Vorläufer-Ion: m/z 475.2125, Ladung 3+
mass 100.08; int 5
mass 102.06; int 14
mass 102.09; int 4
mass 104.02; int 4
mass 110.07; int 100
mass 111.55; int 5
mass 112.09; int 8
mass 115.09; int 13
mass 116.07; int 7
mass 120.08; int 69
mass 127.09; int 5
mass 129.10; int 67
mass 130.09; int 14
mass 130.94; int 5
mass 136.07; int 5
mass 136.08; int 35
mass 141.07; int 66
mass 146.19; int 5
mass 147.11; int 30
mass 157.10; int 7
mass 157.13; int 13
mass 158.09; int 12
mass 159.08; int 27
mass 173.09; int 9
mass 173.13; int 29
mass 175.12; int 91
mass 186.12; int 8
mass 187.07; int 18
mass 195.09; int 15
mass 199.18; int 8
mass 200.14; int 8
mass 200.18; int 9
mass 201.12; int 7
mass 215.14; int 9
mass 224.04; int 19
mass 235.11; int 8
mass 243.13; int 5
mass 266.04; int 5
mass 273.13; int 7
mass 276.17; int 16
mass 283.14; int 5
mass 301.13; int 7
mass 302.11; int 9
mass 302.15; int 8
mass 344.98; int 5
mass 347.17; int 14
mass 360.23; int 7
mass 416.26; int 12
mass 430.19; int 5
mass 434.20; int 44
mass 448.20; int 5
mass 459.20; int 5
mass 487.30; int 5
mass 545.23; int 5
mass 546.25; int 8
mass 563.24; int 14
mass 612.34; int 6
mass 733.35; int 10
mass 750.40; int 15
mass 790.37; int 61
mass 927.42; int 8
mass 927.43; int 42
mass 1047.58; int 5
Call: ADFYHGGLESGDR
P(correct): 0.99
Other candidates: none
Modified residues: none
Formula: C61H86N18O22
Mass error: -0.5 ppm
Cleavages seen: 8 of 12
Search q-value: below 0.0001
Protein match: Probable ATP-dependent DNA helicase RecS (recS, P50729)
Protein positions: 256-268
Residues the ladder does not order: A1-D2, F3-Y4, G7-L8, G11-D12
Explained peaks: 102.06: immonium E | 110.07: immonium H | 112.09: immonium R-17 | 120.08: immonium F | 136.08: immonium Y | 158.09: y1-17 | 159.08: a2 | 175.12: y1 | 187.07: b2 | 195.09: HG internal | 215.14: LE-28 internal | 243.13: LE internal | 273.13: YH-28 internal | 301.13: YH internal | 347.17: y3 | 434.20: y4 | 448.20: FYH internal | 545.23: y5-18 | 563.24: y5 | 733.35: y7 | 790.37: y8 | 927.43: y9

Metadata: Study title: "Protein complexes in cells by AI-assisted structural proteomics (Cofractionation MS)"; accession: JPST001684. The material is from Bacillus subtilis subsp. subtilis str. 168. Experimental condition: strain: 168. Digestion: trypsin. The instrument used was Q Exactive.